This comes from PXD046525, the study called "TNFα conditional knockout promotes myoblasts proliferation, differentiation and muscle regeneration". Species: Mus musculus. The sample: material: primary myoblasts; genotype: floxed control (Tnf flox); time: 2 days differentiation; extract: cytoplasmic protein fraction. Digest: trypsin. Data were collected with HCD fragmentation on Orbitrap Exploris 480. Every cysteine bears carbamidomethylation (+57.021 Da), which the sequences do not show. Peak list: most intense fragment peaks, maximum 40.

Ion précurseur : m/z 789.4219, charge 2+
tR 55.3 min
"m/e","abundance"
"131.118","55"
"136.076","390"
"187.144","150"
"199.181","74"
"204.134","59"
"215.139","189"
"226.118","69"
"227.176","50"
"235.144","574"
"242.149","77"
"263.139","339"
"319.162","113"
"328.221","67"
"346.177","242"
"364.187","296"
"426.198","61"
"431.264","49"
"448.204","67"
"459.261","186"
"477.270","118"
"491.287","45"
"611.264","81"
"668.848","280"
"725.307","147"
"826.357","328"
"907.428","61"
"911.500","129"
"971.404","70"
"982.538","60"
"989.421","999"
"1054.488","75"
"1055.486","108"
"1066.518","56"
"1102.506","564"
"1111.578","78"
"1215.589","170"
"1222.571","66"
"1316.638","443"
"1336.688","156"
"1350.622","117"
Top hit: LQPQEAPLAAEPWK
Est. probability: 90%
Also possible: none found
Modified residues: none
Elemental formula: C73H112N18O21
Calculated monoisotopic mass: 1576.8249 Da
Precursor mass error: +2.7 ppm
Intensity explained: 11%
Bonds covered: 4 of 13
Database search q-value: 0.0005
From protein: NF-kappa-B inhibitor alpha (Nfkbia, Q9Z1E3)
Position in protein: 54-67
Observed mass: 1576.829 Da
Order not shown by the fragments: L1-Q2, P3-Q4, P7-K14
Peak identities: [(242.15, "b2"), (668.85, "y12^2"), (911.50, "y8"), (982.54, "y9"), (1111.58, "y10"), (1336.69, "y12")]